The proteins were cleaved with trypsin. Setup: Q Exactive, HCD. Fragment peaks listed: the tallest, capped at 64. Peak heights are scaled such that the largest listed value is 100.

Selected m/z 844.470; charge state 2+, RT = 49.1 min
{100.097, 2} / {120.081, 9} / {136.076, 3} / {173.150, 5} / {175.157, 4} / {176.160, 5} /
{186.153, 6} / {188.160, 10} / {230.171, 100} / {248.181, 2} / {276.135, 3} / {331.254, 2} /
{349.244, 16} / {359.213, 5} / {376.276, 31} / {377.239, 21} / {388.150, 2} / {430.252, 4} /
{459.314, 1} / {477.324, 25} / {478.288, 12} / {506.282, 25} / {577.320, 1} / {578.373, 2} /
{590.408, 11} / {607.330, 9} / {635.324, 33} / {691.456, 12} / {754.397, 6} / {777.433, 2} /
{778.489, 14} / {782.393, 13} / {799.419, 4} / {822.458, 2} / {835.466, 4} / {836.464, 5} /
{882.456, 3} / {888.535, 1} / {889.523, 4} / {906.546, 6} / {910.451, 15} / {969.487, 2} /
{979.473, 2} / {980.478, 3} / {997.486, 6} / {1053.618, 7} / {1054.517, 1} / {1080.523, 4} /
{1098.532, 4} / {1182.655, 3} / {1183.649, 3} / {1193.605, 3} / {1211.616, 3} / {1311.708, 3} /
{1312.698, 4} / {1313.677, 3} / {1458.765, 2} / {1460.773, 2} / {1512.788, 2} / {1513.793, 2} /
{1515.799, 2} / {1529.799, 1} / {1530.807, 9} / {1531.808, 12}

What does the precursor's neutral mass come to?
The value is 1686.925 Da, the product of (m/z − 1.00728) and 2.

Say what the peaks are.
y(1) +K(tmt) at 376.276 | y(2) +T at 477.324 | y(3) +L at 590.408 | y(4) +T at 691.456 | y(5) +S at 778.489 | y(6) +Q at 906.546 | y(7) +F at 1053.618 | y(8) +E at 1182.655 | y(9) +E at 1311.708 | b(1) +(tmt)-F at 377.239 | b(2) +E at 506.282 | b(3) +E at 635.324 | b(4) +F at 782.393 | b(5) +Q at 910.451 | b(6) +S at 997.486 | b(7) +T at 1098.532 | b(8) +L at 1211.616 | y(2)-H2O at 459.314 | y(6)-H2O at 888.535 | y(6)-NH3 at 889.523 | b(6)-H2O at 979.473 | b(7)-H2O at 1080.523 | b(8)-H2O at 1193.605 | a(1) at 349.244 | a(2) at 478.288 | a(3) at 607.330 | a(4) at 754.397 | a(5) at 882.456 | a(6) at 969.487 | parent-H2O++ at 835.466 | internal FQ at 276.135 | Imm-F at 120.081 | tag ion at 230.171 | y(8) iso1 at 1183.649

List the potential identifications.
{"(tmt)-FEEFQSTLTK(tmt)": "almost certain, 99%"}

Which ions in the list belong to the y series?
y1, y2, y3, y4, y5, y6, y7, y8 and y9.

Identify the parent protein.
Beta-taxilin (Txlnb, Q8VBT1), residues 370 to 379.

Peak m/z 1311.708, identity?
The peak at m/z 1311.708 comes from y(9), that is, the last 9 residues (EEFQSTLTK), charge 1+.

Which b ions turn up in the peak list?
b1, b2, b3, b4, b5, b6, b7 and b8.